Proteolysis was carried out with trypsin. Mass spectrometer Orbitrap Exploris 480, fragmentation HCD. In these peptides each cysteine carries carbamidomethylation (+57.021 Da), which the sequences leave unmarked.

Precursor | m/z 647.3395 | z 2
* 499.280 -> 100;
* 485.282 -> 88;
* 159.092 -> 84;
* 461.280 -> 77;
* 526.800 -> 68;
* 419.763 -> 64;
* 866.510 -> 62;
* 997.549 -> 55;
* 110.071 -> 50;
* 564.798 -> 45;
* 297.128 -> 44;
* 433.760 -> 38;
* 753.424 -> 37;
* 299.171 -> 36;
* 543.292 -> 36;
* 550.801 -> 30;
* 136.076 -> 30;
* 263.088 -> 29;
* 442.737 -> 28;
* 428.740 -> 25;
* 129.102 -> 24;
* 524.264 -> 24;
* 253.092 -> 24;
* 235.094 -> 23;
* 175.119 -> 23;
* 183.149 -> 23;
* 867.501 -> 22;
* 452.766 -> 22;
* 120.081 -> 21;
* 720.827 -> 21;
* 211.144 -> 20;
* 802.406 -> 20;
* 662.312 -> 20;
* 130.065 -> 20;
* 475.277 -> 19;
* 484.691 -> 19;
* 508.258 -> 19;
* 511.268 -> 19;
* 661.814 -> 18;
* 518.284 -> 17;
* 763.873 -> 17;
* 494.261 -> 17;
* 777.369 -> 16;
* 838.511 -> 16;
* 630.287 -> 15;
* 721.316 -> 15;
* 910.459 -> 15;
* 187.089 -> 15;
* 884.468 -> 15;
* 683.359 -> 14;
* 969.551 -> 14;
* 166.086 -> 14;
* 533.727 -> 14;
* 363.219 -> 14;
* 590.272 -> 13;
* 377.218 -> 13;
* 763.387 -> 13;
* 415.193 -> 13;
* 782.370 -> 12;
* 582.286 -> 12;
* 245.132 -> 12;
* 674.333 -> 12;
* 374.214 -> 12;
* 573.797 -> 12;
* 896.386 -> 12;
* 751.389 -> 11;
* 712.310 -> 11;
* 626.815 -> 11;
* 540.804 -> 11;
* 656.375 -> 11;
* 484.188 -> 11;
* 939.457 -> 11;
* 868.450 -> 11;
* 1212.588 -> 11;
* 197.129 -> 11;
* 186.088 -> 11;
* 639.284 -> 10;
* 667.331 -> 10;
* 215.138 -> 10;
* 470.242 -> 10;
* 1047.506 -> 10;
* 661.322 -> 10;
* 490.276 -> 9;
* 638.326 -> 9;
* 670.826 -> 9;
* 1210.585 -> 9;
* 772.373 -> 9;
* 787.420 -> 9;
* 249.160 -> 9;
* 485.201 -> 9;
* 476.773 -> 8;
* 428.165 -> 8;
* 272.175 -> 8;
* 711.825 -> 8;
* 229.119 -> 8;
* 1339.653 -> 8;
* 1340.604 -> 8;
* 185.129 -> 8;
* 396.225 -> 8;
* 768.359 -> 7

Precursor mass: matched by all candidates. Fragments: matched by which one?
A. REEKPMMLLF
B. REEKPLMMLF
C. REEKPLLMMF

Option C. Count of matched b and y ions: 6 for A, 10 for B and 13 for C.

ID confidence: almost certain
Assigned peaks: 499.28 b8(2+) | 866.51 b7 | 997.55 b8 | 564.80 b9(2+) | 297.13 y2 | 433.76 b7(2+) | 753.42 b6 | 543.29 b4 | 120.08 immonium F | 838.51 a7 | 969.55 a8 | 166.09 y1 | 377.22 b6(2+) | 415.19 b3 | 751.39 y6 | 490.28 b8-H2O(2+) | 638.33 prec-H2O(2+) | 428.17 y3